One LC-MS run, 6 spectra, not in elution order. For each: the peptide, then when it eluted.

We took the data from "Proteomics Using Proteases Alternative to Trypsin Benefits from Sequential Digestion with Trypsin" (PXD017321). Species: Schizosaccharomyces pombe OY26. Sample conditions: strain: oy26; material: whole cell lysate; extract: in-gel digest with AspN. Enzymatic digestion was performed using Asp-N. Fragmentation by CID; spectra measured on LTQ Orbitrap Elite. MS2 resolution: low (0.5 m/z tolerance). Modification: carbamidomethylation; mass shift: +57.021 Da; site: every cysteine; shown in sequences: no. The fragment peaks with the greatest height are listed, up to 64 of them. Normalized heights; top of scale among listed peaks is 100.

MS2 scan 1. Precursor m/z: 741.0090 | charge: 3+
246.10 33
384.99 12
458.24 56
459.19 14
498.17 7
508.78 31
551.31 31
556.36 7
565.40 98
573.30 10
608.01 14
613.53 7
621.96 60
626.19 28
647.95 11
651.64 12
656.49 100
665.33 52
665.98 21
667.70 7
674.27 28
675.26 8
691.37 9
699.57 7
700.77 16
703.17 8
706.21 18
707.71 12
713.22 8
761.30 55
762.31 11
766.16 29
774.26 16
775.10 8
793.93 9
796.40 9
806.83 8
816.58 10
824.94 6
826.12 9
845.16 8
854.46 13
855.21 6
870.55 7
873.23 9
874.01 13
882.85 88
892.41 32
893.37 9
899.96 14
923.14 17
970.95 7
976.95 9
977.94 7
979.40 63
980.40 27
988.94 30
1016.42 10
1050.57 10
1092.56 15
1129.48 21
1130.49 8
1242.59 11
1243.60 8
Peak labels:
- 246.10: y2
- 458.24: y4
- 459.19: y4 M+1
- 508.78: b9^2+
- 551.31: y15^3+
- 565.40: b10^2+
- 573.30: y5
- 621.96: b11^2+
- 656.49: b12-H2O^2+
- 665.33: b12^2+
- 674.27: y6
- 675.26: y6 M+1
- 761.30: y7
- 762.31: y7 M+1
- 774.26: b14^2+
- 824.94: b15^2+
- 826.12: y15^2+
- 854.46: y16^2+
- 882.85: b16^2+
- 892.41: y8
- 893.37: y8 M+1
- 923.14: y17^2+
- 979.40: y9
- 980.40: y9 M+1
- 1016.42: b9
- 1092.56: y10
- 1129.48: b10
- 1130.49: b10 M+1
- 1242.59: b11
- 1243.60: b11 M+1
Best match: DNFHGRTMGIISMSTDPDAR [99%]
Eluted at 71.1 min

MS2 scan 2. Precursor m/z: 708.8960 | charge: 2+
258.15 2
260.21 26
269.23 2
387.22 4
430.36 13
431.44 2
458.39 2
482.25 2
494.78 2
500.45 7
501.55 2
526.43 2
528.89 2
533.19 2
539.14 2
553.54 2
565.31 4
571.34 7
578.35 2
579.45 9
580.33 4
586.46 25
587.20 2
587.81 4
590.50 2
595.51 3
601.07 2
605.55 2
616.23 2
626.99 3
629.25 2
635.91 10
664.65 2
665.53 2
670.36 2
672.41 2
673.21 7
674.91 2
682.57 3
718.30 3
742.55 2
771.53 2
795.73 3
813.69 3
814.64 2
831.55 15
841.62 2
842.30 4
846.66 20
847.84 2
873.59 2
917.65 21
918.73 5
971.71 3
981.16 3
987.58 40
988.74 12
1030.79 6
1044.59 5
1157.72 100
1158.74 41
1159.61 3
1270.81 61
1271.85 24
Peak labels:
- 258.15: b3
- 260.21: y2
- 387.22: b4
- 430.36: y4
- 431.44: y4 M+1
- 482.25: b5-H2O
- 500.45: b5
- 501.55: b5 M+1
- 571.34: b6
- 579.45: b11^2+
- 586.46: y5
- 635.91: b12^2+
- 682.57: y6-NH3
- 718.30: b7
- 831.55: b8
- 846.66: y7
- 847.84: y7 M+1
- 917.65: y8
- 918.73: y8 M+1
- 987.58: b9
- 988.74: b9 M+1
- 1030.79: y9
- 1044.59: b10
- 1157.72: b11
- 1158.74: b11 M+1
- 1270.81: b12
- 1271.85: b12 M+1
Best match: DAAEIAFLRGLIQ [99%]
Eluted at 117.3 min

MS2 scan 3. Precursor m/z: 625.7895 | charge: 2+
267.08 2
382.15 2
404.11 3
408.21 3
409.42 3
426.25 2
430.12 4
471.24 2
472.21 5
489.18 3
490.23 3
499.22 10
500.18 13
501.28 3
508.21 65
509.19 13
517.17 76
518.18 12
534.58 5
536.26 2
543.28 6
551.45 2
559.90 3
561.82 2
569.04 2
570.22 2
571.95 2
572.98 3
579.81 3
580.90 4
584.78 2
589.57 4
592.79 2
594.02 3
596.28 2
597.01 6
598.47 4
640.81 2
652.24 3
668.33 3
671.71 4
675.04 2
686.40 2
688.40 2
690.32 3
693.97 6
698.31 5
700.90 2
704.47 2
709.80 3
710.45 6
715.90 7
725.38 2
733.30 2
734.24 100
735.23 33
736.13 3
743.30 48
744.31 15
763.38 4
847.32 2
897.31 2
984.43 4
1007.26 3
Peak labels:
- 267.08: y2
- 404.11: b3
- 489.18: a4
- 490.23: y5-H2O
- 499.22: b4-H2O
- 500.18: b4-NH3
- 501.28: b4-NH3 M+1
- 508.21: y5
- 509.19: y5 M+1
- 517.17: b4
- 518.18: b4 M+1
- 596.28: b5-H2O
- 725.38: b6-H2O
- 734.24: y7
- 735.23: y7 M+1
- 743.30: b6
- 744.31: b6 M+1
- 847.32: y8
- 897.31: b8
- 984.43: b9
Best match: DKCIPEPGSTF [99%]
Eluted at 70.6 min

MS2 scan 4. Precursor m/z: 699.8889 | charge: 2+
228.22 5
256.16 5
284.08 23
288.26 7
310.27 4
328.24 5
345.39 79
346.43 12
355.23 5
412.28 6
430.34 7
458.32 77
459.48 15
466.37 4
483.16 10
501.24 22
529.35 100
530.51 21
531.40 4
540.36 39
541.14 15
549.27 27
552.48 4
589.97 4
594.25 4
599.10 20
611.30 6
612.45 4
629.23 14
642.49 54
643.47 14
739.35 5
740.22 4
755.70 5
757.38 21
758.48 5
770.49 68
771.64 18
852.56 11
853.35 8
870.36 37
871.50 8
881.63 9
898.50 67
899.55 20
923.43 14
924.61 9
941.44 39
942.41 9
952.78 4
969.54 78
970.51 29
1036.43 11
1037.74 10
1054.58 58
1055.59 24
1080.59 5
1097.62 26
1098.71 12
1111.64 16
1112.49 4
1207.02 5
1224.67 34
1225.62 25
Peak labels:
- 284.08: b3-H2O
- 288.26: y2
- 328.24: y3-NH3
- 345.39: y3
- 412.28: b4-H2O
- 430.34: b4
- 458.32: y4
- 459.48: y4 M+1
- 483.16: b5-H2O
- 501.24: b5
- 529.35: y5
- 530.51: y5 M+1
- 549.27: y10^2+
- 599.10: y11^2+
- 611.30: b6-H2O
- 629.23: b6
- 642.49: y6
- 643.47: y6 M+1
- 739.35: b7-H2O
- 757.38: b7
- 758.48: b7 M+1
- 770.49: y7
- 771.64: y7 M+1
- 870.36: b8
- 871.50: b8 M+1
- 881.63: y8-NH3
- 898.50: y8
- 899.55: y8 M+1
- 923.43: b9-H2O
- 924.61: b9-H2O M+1
- 941.44: b9
- 942.41: b9 M+1
- 969.54: y9
- 970.51: y9 M+1
- 1054.58: b10
- 1055.59: b10 M+1
- 1080.59: y10-NH3
- 1097.62: y10
- 1098.71: y10 M+1
- 1111.64: b11
- 1112.49: b11 M+1
- 1224.67: b12
- 1225.62: b12 M+1
Best match: DSVQAQQIALGLR [99%]
Eluted at 80.1 min

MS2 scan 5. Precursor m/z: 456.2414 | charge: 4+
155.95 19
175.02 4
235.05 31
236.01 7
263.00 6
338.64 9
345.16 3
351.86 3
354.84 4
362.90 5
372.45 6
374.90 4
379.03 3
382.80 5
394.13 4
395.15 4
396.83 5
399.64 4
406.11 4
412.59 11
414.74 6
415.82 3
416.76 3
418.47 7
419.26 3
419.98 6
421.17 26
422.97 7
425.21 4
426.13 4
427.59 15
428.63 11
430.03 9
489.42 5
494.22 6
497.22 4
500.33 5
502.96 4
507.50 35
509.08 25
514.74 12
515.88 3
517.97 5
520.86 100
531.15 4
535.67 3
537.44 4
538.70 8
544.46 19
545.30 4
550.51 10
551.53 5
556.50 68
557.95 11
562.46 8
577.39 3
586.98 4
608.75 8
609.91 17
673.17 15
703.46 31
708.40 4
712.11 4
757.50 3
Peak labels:
- 155.95: y1
- 235.05: a2
- 263.00: b2
- 338.64: y9^3+
- 421.17: y7^2+
- 507.50: y9^2+
- 520.86: y14^3+
- 556.50: b15^3+
- 557.95: y10^2+
- 673.17: y12^2+
- 708.40: b6
Best match: DFSKETTTASKRVSKH [99%]
Eluted at 35.0 min

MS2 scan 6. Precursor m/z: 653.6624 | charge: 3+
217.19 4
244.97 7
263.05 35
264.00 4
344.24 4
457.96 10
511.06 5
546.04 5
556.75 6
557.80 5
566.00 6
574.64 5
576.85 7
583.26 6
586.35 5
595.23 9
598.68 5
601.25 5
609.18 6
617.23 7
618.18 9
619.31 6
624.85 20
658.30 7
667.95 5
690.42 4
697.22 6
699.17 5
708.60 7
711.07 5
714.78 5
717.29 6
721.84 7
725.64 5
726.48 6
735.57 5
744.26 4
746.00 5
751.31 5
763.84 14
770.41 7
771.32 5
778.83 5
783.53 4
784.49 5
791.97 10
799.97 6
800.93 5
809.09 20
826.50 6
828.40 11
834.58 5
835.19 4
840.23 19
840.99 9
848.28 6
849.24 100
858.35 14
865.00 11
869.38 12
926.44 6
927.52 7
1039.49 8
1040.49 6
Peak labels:
- 244.97: b2
- 263.05: y2
- 595.23: y11^2+
- 763.84: b14^2+
- 770.41: b7
- 791.97: b15^2+
- 849.24: b16^2+
- 858.35: y16^2+
- 869.38: b8
- 926.44: b9
- 1039.49: b10
- 1040.49: b10 M+1
Best match: DEVLEALVGLKDNEGNPF [99%]
Eluted at 118.0 min